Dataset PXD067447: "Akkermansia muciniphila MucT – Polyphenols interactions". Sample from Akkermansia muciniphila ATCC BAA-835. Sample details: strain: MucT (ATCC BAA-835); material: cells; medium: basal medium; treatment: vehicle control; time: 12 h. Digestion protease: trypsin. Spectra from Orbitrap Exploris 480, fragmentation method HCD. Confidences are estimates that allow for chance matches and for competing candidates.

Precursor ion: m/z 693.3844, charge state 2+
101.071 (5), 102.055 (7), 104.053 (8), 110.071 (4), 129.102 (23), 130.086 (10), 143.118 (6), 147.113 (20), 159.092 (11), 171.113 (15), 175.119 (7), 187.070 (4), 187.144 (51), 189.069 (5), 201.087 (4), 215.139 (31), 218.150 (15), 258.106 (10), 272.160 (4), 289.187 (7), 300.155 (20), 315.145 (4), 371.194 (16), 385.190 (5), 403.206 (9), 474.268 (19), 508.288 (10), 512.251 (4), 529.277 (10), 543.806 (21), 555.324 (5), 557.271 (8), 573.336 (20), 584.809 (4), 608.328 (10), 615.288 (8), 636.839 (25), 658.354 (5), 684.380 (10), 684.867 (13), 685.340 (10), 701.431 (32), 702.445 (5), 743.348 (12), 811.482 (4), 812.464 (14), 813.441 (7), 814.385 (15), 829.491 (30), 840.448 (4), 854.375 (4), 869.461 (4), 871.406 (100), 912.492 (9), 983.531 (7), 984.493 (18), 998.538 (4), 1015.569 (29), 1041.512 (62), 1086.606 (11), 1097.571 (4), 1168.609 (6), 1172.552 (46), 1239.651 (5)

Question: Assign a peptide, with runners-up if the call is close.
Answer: LGEAWQKVANAAK
Confidence: 99%

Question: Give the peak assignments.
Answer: 101.071 [imm(Q)], 102.055 [imm(E)], 129.102 [y1-H2O], 130.086 [y1-NH3], 143.118 [a2], 147.113 [y1], 159.092 [imm(W)], 171.113 [b2], 187.070 [internal GE], 201.087 [internal EA], 218.150 [y2], 272.160 [a3], 289.187 [y3], 300.155 [b3], 315.145 [internal WQ], 371.194 [b4], 474.268 [y5], 508.288 [y9²⁺], 529.277 [a5], 543.806 [y10²⁺], 557.271 [b5], 573.336 [y6], 584.809 [b11²⁺], 608.328 [y11²⁺], 636.839 [y12²⁺], 684.380 [precursor-H2O²⁺], 684.867 [precursor-NH3²⁺], 701.431 [y7], 812.464 [y8-NH3], 829.491 [y8], 912.492 [b8], 983.531 [b9], 998.538 [y9-NH3], 1015.569 [y9], 1086.606 [y10], 1097.571 [b10], 1168.609 [b11], 1239.651 [b12]

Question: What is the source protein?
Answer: Uncharacterized protein (Amuc_0513, B2UNY1), residues 583 to 595.

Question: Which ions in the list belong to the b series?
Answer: b2, b3, b4, b5, b8, b9, b10, b11 and b12.